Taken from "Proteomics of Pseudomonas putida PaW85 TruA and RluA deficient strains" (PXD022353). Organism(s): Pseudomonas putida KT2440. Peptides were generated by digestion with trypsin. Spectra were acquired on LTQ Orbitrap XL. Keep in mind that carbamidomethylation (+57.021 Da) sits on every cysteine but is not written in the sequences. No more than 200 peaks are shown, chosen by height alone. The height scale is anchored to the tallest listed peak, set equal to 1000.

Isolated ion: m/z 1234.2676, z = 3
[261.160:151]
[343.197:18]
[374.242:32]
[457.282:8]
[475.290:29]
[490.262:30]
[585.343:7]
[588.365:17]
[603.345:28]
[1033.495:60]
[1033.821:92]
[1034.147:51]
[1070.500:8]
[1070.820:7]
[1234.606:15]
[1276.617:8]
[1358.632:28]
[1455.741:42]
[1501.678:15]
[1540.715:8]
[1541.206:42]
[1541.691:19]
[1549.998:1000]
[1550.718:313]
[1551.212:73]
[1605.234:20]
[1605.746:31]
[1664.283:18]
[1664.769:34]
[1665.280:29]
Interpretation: IFITQPGTQYAETCIAYCKPGEEKPDDTAVGLK
Probability correct: 0.60
Measured neutral mass: 3699.781 Da
Annotated peaks:
* 261.160 = b2+
* 343.197 = y7-H2O++
* 374.242 = b3+
* 457.282 = b4-H2O+
* 475.290 = b4+
* 490.262 = FITQ internal
* 585.343 = b5-H2O+
* 588.365 = y6+
* 603.345 = b5+
* 1276.617 = y23++
* 1455.741 = y14+
* 1540.715 = y28-H2O++
* 1541.206 = y28-NH3++
* 1605.234 = y29-NH3++
* 1605.746 = y29-NH3++ isotope
* 1664.283 = y30++